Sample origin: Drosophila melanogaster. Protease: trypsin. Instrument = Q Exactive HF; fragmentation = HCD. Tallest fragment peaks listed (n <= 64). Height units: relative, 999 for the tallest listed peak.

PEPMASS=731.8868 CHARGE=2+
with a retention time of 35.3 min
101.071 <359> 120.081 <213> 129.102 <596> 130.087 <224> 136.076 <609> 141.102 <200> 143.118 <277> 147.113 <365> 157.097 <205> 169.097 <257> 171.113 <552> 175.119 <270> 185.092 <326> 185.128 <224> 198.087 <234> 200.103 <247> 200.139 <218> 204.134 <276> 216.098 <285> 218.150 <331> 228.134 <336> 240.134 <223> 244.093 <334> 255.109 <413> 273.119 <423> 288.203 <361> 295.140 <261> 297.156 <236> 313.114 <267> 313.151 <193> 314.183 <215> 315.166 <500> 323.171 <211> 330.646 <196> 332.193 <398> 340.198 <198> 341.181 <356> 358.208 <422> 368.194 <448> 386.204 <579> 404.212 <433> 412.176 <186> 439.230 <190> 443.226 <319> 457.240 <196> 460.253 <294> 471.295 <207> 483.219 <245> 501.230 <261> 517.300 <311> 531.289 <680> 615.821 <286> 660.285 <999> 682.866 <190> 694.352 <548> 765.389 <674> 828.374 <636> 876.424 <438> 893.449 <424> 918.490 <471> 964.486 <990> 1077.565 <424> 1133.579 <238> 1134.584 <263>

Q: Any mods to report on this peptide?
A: No reportable modification.

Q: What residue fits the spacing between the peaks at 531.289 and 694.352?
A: gap=163.063; residue=tyrosine (Y); residue mass=163.063

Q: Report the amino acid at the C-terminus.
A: K (lysine).

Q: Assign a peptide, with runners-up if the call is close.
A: LGGSALAQAYAQQGK (0.99)

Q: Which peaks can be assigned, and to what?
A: 101.07 = imm Q | 129.10 = y1-H2O | 130.09 = y1-NH3 | 136.08 = imm Y | 143.12 = a2 | 147.11 = y1 | 171.11 = b2 | 185.13 = int AL | 198.09 = int GSA-H2O | 200.10 = int AQ | 200.14 = a3 | 204.13 = y2 | 216.10 = int GSA | 228.13 = b3 | 273.12 = int GGSA | 297.16 = b4-H2O | 314.18 = y3-H2O | 315.17 = b4 | 332.19 = y3 | 358.21 = a5 | 368.19 = b5-H2O | 386.20 = b5 | 443.23 = y4-NH3 | 460.25 = y4 | 531.29 = y5 | 694.35 = y6 | 765.39 = y7 | 876.42 = y8-NH3 | 893.45 = y8 | 964.49 = y9 | 1077.57 = y10
Further peaks fit a co-eluting peptide: DDPSQSTNVLGEAK/2 at m/z 730.85, with 218.15 = y2 | 404.21 = y4 | 517.30 = y5 | 918.49 = y9 | 1133.58 = y11